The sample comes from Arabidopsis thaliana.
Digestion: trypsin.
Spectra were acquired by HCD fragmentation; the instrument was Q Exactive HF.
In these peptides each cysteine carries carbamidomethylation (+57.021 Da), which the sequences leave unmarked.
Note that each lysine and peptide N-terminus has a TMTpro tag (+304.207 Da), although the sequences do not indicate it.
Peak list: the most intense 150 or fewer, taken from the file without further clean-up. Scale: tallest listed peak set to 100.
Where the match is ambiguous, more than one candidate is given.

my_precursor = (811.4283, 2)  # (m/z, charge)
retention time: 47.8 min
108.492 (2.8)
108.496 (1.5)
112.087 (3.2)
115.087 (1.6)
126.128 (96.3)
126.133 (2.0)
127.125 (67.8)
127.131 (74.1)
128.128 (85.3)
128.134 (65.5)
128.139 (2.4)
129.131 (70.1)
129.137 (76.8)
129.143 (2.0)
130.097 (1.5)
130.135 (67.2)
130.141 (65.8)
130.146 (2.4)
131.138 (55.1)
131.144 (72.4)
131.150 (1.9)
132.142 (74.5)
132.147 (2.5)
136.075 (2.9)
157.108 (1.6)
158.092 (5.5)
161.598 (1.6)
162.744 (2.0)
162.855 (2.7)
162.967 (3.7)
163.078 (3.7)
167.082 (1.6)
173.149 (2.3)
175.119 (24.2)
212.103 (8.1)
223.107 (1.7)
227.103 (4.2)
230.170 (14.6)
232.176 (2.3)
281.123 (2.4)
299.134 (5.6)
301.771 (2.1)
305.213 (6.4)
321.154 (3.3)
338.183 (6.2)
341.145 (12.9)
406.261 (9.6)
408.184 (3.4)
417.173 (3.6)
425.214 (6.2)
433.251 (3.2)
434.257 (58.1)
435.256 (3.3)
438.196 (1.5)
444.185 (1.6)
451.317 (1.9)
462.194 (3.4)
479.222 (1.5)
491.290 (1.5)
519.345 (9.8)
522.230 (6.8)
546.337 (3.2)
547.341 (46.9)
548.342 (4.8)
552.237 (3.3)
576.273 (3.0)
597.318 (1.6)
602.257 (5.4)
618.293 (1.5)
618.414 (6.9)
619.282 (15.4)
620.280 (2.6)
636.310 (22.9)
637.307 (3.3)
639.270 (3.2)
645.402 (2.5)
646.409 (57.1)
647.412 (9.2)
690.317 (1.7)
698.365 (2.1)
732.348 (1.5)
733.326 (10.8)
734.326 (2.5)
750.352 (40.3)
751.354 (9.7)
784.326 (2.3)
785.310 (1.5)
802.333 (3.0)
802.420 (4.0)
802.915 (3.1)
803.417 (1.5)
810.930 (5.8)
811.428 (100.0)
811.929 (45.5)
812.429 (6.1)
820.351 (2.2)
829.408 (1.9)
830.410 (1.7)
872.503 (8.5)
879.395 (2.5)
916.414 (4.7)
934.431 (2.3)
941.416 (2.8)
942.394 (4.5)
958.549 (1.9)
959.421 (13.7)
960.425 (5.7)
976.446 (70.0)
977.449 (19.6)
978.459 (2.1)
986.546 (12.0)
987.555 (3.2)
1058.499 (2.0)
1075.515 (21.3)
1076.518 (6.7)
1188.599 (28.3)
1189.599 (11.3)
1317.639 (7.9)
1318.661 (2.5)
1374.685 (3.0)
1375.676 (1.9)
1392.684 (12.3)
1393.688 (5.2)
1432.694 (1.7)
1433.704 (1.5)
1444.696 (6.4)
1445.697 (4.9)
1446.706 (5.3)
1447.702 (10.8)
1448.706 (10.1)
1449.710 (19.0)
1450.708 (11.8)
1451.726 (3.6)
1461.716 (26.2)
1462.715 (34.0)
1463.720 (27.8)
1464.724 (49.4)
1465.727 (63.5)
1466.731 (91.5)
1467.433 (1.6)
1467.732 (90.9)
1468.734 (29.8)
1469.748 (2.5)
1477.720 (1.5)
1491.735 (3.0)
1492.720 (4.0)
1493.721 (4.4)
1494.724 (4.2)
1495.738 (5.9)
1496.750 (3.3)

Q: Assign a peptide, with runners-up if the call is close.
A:
1. EIVPENPNSYR	0.99

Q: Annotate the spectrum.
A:
175.12 y1
338.18 y2
425.21 y3
636.31 y5
750.35 y6
879.40 y7
976.45 y8
1075.52 y9
1188.60 y10
434.26 b1
547.34 b2
646.41 b3
872.50 b5
986.55 b6
157.11 y1-H2O
158.09 y1-NH3
321.15 y2-NH3
408.18 y3-NH3
522.23 y4-NH3
618.29 y5-H2O
619.28 y5-NH3
732.35 y6-H2O
733.33 y6-NH3
959.42 y8-NH3
406.26 a1
519.35 a2
618.41 a3
958.55 a6
802.42 p-H2O(2+)
811.43 p(2+)
212.10 int NP
227.10 int PE
281.12 int PNS-H2O
299.13 int PNS
341.15 int PEN
438.20 int PENP
552.24 int PENPN
639.27 int PENPNS
112.09 imm R-NH3
136.08 imm Y
305.21 intact tag
126.13 reporter
126.13 reporter
127.13 reporter
127.13 reporter
128.13 reporter
128.13 reporter
128.14 reporter
129.13 reporter
129.14 reporter
129.14 reporter
130.14 reporter
130.14 reporter
130.15 reporter
131.14 reporter
131.14 reporter
131.15 reporter
132.14 reporter
132.15 reporter
435.26 b1 13C
548.34 b2 13C
620.28 y5-NH3 13C
647.41 b3 13C
734.33 y6-NH3 13C
751.35 y6 13C
802.92 p-H2O(2+) 13C
803.42 p-H2O(2+) 13C2
811.93 p(2+) 13C
812.43 p(2+) 13C2
960.43 y8-NH3 13C
977.45 y8 13C
978.46 y8 13C2
987.56 b6 13C
1076.52 y9 13C
1189.60 y10 13C